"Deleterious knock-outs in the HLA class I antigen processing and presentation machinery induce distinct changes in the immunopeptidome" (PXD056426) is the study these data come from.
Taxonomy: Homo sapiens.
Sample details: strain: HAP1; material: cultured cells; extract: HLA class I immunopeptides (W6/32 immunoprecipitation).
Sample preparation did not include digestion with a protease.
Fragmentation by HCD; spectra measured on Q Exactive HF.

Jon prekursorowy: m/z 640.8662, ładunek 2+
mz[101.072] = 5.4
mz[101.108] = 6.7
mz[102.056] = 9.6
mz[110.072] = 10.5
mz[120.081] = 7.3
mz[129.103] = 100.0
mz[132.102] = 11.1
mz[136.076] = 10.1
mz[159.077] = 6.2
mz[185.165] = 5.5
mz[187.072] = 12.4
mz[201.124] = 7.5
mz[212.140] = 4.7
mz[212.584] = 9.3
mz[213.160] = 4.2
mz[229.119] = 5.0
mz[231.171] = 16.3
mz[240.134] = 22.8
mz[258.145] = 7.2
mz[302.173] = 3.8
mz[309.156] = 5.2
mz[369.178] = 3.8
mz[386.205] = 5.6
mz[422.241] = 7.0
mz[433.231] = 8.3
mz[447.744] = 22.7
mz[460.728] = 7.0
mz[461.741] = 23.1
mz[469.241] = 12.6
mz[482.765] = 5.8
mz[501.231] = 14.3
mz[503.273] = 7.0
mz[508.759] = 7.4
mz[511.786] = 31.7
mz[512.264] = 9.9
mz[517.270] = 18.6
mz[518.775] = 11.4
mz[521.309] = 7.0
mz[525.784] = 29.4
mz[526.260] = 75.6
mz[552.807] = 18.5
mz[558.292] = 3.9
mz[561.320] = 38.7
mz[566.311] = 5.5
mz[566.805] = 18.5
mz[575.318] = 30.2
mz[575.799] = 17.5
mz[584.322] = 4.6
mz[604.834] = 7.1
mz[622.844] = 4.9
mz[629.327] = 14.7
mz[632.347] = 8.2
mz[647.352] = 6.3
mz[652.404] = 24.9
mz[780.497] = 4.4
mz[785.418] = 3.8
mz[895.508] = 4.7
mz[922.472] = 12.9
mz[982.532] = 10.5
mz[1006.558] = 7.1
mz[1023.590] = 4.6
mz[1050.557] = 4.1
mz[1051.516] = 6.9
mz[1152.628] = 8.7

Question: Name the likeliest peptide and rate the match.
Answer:
1) KEQDKPPNLVL | very strong

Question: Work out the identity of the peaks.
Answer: y1 = 132.102; y2 = 231.171; y6 = 652.404; y7 = 780.497; y9 = 1023.590; y10 = 1152.628; b2 = 258.145; b3 = 386.205; b4 = 501.231; b5 = 629.327; b8^2+ = 469.241; b9 = 1050.557; b9^2+ = 525.784; b10^2+ = 575.318; y2-H2O = 213.160; y9-NH3 = 1006.558; b2-H2O = 240.134; b3-NH3 = 369.178; b8-NH3^2+ = 460.728; b9-NH3^2+ = 517.270; b10-H2O^2+ = 566.311; b10-NH3^2+ = 566.805; a1 = 101.108; prec-NH3^2+ = 632.347; int(PPN) = 309.156; int(PPNL) = 422.241; int(PPNLV) = 521.309; immonium Q = 101.072; immonium E = 102.056
Likely co-fragmented peptide: GEISLREHEVL/2 at m/z 641.34, with b2 = 187.072; b7 = 785.418; b8 = 922.472; y8 = 982.532; b9 = 1051.516